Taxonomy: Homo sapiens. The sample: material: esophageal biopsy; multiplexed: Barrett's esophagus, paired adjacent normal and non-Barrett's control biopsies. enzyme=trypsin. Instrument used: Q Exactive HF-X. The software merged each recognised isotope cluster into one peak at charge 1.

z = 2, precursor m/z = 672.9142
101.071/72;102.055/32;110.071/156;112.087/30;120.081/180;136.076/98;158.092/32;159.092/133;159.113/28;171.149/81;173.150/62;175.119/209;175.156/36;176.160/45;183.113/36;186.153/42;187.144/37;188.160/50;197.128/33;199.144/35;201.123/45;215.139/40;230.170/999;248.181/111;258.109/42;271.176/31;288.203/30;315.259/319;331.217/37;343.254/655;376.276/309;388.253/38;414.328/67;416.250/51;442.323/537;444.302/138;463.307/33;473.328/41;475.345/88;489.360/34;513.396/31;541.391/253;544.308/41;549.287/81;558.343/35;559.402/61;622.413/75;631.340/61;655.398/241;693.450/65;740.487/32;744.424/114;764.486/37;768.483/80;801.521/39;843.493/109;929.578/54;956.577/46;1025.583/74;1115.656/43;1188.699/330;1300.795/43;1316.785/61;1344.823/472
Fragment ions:
ion	m/z
y1 +R	175.119
y2 +I	288.203
y7	801.521
y8 +Q	929.578
b1 +(tmt)-W	416.250
b2 +Q	544.308
b3 +S	631.340
b4 +L	744.424
b5 +V	843.493
b6 +L	956.577
y1-NH3	158.092
y2-NH3	271.176
a1	388.253
p	1344.823
Q immonium	101.071
R-NH3 immonium	112.087
W immonium	159.092
tag ion	230.170
Proposed sequence: (tmt)-WQSLVLTIR, strong, 90%
Modifications: a TMT 6/10/11-plex tag on the N-terminus
Error: +0.8 ppm
Intensity explained: 34%
Bonds covered: 8 of 8
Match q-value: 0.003
Source protein: CDK5 regulatory subunit-associated protein 3 (CDK5RAP3, Q96JB5)
Protein positions: 30-38
Species: Homo sapiens